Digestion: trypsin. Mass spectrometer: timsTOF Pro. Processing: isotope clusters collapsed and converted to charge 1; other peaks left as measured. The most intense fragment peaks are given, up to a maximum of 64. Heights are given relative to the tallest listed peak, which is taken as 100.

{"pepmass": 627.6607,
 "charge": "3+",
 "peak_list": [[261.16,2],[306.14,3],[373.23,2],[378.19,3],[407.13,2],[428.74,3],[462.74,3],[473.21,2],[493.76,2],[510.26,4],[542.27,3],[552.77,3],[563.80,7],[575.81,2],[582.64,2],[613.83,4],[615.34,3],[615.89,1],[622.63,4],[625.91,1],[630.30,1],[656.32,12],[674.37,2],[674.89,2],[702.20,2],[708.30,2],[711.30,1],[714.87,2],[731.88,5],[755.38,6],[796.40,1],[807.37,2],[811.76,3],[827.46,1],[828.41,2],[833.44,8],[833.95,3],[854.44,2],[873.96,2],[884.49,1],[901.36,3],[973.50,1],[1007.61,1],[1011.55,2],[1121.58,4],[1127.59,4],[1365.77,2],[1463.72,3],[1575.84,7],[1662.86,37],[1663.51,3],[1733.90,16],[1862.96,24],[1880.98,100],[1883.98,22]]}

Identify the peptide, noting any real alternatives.
FASLDVTHAALVNSLWH (prob. 99%)

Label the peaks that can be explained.
y4: 542.27
y5: 656.32
y6: 755.38
y6(2+): 378.19
y12(2+): 674.37
y13(2+): 731.88
y14: 1575.84
y15: 1662.86
y16: 1733.90
b3: 306.14
b11(2+): 563.80
b9-H2O(2+): 462.74
b16-H2O(2+): 854.44
precursor: 1880.98

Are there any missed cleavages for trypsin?
Missed cleavages: none.

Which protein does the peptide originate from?
Glycine N-acyltransferase-like protein Keg1 (Keg1, Q9DCY0), residues 169 to 185.